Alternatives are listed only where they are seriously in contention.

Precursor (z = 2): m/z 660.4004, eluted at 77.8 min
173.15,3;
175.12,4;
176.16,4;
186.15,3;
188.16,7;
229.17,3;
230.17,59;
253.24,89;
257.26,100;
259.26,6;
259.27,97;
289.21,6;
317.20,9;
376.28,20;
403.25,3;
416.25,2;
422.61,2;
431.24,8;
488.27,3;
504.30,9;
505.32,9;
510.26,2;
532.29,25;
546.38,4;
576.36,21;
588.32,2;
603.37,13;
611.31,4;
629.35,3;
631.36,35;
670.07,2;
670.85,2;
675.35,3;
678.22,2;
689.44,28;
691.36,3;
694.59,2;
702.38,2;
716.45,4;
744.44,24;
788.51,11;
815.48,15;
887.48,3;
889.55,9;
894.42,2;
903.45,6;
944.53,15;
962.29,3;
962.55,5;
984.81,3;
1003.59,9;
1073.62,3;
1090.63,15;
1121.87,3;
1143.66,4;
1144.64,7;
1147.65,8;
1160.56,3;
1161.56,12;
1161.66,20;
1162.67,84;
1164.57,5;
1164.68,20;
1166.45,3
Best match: (tmt)-SNTVLAEK(tmt), near certain, 99%
Chemical formula: C52[13C]8H104N12[15N]2O18; Theoretical neutral mass: 1318.7862 Da; Intensity explained: 37%; Bonds covered: 7 of 7; Observed mass: 1318.786 Da; Order not shown by the fragments: none
Interpreted peaks:
376.28 → y1
505.32 → y2
576.36 → y3
689.44 → y4
788.51 → y5
889.55 → y6
1003.59 → y7
317.20 → b1
431.24 → b2
532.29 → b3
631.36 → b4
744.44 → b5
815.48 → b6
944.53 → b7
289.21 → a1
403.25 → a2
504.30 → a3
603.37 → a4
716.45 → a5
230.17 → intact tag

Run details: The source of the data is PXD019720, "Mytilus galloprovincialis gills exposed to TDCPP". Species of origin: Mytilus galloprovincialis. Experimental condition: run type: fraction series; material: gills; mixed conditions: control, solvent control (acetone) and TDCPP 10 µg/L at 7 and 28 days; extract: high pH reversed-phase peptide fraction; fraction: fraction 4. Proteins were cut into peptides with trypsin. Which instrument? LTQ Orbitrap Elite.